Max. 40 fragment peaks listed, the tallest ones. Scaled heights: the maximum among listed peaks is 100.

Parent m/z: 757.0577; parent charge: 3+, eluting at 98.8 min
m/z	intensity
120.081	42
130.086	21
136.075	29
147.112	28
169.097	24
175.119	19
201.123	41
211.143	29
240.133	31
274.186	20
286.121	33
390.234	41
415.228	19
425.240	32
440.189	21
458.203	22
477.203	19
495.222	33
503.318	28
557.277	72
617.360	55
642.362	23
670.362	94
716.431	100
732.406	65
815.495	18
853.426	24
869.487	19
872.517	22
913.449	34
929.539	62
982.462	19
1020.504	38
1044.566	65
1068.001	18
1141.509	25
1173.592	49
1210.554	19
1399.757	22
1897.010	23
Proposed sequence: C[+39.9949]AVPAASMVLLEDGGVVNIGSVK, possible
Interpreted peaks: 130.086 (y1-NH3), 147.112 (y1), 240.133 (int(PAA)), 286.121 (a3), 390.234 (y4), 458.203 (int(PAASM)), 503.318 (y5), 557.277 (int(PAASMV)), 617.360 (y6), 716.431 (y7), 815.495 (y8), 872.517 (y9), 929.539 (y10), 1044.566 (y11)

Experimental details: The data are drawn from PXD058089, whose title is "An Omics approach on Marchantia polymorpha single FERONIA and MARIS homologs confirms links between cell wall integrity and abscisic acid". Sample organism: Marchantia polymorpha. Sample conditions: run type: fraction series; material: thallus with rhizoids; pooled conditions: Tak-1, Tak-2, Mpfer-1, Mpmri-1; extract: strong cation exchange fractionation; fraction: SCX fraction 6. Protease: trypsin. Instrument: Q Exactive Plus (fragmentation by HCD).